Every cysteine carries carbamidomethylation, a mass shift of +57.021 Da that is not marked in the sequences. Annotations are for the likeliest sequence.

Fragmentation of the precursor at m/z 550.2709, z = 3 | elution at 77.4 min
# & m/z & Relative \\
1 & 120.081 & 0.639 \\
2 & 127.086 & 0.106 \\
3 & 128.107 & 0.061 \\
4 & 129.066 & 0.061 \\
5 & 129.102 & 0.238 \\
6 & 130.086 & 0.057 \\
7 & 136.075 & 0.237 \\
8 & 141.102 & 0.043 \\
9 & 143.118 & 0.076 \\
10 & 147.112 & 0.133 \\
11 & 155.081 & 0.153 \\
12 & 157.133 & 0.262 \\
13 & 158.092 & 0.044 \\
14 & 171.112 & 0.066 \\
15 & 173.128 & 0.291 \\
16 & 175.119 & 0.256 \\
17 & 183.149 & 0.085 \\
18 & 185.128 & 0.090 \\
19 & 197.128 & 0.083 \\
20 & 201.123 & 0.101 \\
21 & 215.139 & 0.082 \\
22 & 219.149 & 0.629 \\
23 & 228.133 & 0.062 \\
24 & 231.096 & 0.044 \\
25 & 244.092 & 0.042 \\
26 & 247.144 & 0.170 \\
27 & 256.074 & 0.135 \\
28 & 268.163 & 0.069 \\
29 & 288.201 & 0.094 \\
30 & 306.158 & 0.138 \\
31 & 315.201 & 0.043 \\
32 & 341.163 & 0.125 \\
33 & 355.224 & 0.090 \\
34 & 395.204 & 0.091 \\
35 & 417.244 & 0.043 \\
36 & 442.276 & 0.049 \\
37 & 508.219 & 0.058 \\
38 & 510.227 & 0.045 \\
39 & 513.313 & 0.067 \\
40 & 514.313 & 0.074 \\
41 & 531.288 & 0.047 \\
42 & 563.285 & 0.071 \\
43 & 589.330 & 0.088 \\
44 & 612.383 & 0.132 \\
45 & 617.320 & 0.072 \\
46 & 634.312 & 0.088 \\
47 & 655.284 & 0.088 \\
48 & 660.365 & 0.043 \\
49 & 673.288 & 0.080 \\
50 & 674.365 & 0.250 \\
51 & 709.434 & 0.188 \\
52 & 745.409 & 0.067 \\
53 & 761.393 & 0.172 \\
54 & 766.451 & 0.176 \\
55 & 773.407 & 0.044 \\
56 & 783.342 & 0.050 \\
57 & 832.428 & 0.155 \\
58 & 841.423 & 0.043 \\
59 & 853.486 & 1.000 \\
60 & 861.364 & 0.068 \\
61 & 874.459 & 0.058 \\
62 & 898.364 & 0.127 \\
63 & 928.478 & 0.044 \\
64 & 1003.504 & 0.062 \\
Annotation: 120.081 is imm F, 136.075 is imm Y, 158.092 is y1-NH3, 175.119 is y1, 395.204 is y3, 510.227 is y4, 589.330 is b5, 655.284 is y5-H2O, 660.365 is b6, 673.288 is y5, 861.364 is y7
Best hit: KFVDVAQSTYDYGR 99%
Precursor mass error: +1.0 ppm; Explained intensity: 20%; Bond coverage: 7 of 13; Protein match: SEC14 domain and spectrin repeat-containing protein 1 (Sestd1, Q80UK0); Protein's organism: Mus musculus; Precursor neutral mass: 1647.791 Da

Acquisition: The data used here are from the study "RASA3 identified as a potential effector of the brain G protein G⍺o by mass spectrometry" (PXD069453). organism=Mus musculus. Conditions of this sample: material: whole brain lysate immunoprecipitate; treatment: anti-Gαo IP, GDP; dose: 100 µM nucleotide; extract: gel plug in-gel tryptic digest. Protein digestion was performed with trypsin. Mass spectrometer Q Exactive Plus, fragmentation HCD.